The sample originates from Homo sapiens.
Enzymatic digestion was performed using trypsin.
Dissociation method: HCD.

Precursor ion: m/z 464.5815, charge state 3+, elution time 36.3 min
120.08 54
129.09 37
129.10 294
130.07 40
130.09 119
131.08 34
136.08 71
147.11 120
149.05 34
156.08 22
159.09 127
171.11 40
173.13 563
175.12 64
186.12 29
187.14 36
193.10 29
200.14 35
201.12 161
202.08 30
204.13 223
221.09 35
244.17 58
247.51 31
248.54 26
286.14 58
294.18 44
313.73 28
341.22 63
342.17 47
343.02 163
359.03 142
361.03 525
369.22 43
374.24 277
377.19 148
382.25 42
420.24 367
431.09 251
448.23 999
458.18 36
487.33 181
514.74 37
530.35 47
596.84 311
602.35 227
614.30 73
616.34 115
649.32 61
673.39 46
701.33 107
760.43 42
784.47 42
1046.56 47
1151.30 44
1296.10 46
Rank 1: RYGAPSSADLGLGK [confident]
Mods: none
Backbone bonds with an ion: 9 of 13
Protein: Ataxin-1 (ATXN1, P54253)
Position in protein: 333-346
Neutral mass: 1390.723 Da
Order not shown by the fragments: R1-G3, P5-S6, G11-L12
Fragment assignments:
129.10  y1-H2O
130.09  y1-NH3
136.08  imm. Y
147.11  y1
186.12  y2-H2O
204.13  y2
244.17  y5^2
286.14  internal-DLG
341.22  internal-LGLG
374.24  y4
377.19  b3
420.24  a4
448.23  b4
487.33  y5
602.35  y6
614.30  b6-H2O
673.39  y7
701.33  b7-H2O
760.43  y8